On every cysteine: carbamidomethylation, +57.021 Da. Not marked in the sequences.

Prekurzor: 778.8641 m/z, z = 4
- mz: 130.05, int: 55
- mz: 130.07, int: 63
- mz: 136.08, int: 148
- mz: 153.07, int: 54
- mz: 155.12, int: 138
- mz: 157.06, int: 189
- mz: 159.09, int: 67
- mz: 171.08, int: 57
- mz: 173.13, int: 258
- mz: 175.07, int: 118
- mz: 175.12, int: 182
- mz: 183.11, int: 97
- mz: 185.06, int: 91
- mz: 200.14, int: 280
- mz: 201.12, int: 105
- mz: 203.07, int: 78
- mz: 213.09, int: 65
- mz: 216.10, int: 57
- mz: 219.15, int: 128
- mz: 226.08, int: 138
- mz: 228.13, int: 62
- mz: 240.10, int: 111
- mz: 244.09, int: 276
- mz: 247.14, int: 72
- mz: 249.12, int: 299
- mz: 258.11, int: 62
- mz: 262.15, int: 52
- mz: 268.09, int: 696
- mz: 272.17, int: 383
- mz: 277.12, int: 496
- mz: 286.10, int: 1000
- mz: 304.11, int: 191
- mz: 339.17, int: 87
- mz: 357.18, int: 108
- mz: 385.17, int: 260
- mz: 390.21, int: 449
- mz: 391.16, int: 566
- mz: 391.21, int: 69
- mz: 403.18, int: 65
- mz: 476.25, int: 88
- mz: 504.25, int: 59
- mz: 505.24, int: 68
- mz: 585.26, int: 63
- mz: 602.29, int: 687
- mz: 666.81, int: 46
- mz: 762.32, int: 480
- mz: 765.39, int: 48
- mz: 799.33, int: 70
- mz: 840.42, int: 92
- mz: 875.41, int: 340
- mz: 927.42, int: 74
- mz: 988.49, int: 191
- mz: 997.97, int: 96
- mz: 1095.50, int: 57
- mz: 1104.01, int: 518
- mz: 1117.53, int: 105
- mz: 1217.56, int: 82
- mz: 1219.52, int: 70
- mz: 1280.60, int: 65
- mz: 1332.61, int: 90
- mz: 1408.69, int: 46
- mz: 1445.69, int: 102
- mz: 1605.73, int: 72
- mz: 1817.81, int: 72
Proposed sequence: DSTVFENLPDEADRDKYELLCPDNTR, very high
PTMs: only the fixed ones; Precursor error: +5.8 ppm; Backbone bonds with an ion: 17 of 25; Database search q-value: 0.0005; Source protein: Lactotransferrin (LTF, O77811); Residues: 217-242; Measured neutral mass: 3111.427 Da; Order not shown by the fragments: D1-S2, F5-E6, N7-L8, P9-D10, E11-D13, R14-D15, N24-T25
Assignments: immonium Y 136.08, int TV-28 173.13, a2 175.07, y1 175.12, int TV-18 183.11, b2-18 185.06, int NL-28 200.14, int TV 201.12, b2 203.07, int PD 213.09, int NT 216.10, int VF-28 219.15, int EN-18 226.08, int NL 228.13, int EN 244.09, int VF 247.14, int FE-28 249.12, int FE 277.12, b3-18 286.10, b3 304.11, int ENL-18 339.17, int ENL 357.18, b4-18 385.17, y3 390.21, int FEN 391.16, b4 403.18, int FENL 504.25, y4 505.24, y5-17 585.26, y5 602.29, y6 762.32, y13^2 840.42, y7 875.41, y8 988.49, y16^2 997.97, y18-17^2 1095.50, y18^2 1104.01, y9 1117.53, y20^2 1217.56, y10 1280.60, y11 1408.69

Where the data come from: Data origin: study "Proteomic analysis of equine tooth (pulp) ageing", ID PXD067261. Sample from Equus caballus. Recorded for this sample: material: dental pulp of cheek tooth; extract: guanidine hydrochloride extract. Enzyme used for proteolysis: trypsin. The instrument used was Q Exactive HF.